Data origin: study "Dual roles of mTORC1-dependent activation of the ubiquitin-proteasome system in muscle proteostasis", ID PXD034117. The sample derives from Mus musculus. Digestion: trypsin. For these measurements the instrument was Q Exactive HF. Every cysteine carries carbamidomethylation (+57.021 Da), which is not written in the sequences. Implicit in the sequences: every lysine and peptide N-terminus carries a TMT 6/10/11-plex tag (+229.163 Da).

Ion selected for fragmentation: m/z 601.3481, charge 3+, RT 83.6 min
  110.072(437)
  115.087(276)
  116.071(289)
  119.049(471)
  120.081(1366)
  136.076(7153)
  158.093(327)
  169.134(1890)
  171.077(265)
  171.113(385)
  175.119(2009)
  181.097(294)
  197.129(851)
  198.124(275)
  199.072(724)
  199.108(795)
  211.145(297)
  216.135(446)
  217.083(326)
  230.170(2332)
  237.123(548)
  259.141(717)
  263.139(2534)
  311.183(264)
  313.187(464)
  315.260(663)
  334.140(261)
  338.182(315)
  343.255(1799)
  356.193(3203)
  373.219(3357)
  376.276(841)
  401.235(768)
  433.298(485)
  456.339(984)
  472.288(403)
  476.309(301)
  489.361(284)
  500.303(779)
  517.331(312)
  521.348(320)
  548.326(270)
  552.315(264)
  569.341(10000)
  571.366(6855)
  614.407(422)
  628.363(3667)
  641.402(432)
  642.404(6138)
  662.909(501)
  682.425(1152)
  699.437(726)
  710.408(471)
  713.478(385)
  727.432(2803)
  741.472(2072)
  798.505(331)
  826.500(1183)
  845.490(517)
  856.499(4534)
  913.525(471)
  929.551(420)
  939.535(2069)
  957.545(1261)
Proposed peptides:
#1 LLDAVDTYIPVPTR, firm
Modifications: only the fixed ones
Formula: C80[13C]4H137N18[15N]O24
Precursor error: +2.0 ppm
Matched intensity: 74%
Bonds covered: 12 of 13
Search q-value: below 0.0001
From protein: Elongation factor Tu, mitochondrial (Tufm, Q8BFR5)
Organism: Mus musculus
Neutral mass: 1801.022 Da
Assignments: 136.076 (Y immonium); 158.093 (y1-NH3); 169.134 (int PV-CO); 171.113 (int AV); 175.119 (y1); 181.097 (int PT-H2O); 197.129 (int PV); 199.072 (int DT-H2O); 199.108 (int PT); 211.145 (int IP); 217.083 (int DT); 230.170 (tag ion); 259.141 (y2-NH3); 315.260 (a1); 343.255 (b1); 356.193 (y3-NH3); 373.219 (y3); 456.339 (b2); 472.288 (y4); 552.315 (y5-NH3); 569.341 (y5); 571.366 (b3); 614.407 (a4); 642.404 (b4); 682.425 (y6); 713.478 (a5); 741.472 (b5); 845.490 (y7); 856.499 (b6); 929.551 (a7); 939.535 (b7-H2O); 957.545 (b7)